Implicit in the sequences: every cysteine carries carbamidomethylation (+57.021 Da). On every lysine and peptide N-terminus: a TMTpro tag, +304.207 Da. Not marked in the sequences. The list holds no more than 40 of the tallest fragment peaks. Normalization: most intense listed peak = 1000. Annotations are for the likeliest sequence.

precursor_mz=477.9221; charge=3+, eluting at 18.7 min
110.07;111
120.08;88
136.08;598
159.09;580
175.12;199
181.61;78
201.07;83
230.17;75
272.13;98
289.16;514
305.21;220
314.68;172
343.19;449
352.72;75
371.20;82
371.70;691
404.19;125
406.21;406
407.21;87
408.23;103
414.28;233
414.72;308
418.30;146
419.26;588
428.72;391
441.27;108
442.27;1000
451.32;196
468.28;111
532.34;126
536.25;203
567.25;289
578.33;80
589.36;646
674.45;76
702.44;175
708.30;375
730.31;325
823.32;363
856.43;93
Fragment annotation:
m/z 136.08: imm Y
m/z 175.12: y1
m/z 272.13: y2-NH3
m/z 289.16: y2
m/z 305.21: tag ion
m/z 404.19: y3
m/z 419.26: b1
m/z 532.34: b2
m/z 567.25: y4
m/z 589.36: b3
m/z 674.45: a4
m/z 702.44: b4
m/z 730.31: y5
Rank 1: NLGLYYDNR
Probability: 0.99
Other candidates: none
Mods: only the fixed ones | Calculated mass: 1430.7479 Da | Intensity explained: 37% | Cleavages seen: 8 of 8 | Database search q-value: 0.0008 | Protein match: Ubiquitin-protein ligase E3A (UBE3A, Q05086) | Residues: 490-498 | Taxon: Homo sapiens | Stretches of unproven order: none

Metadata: Source organism: Homo sapiens. Conditions of this sample: material: Merkel cell carcinoma cells. Proteolysis: trypsin. For these measurements the instrument was Orbitrap Eclipse and fragmentation was done by HCD.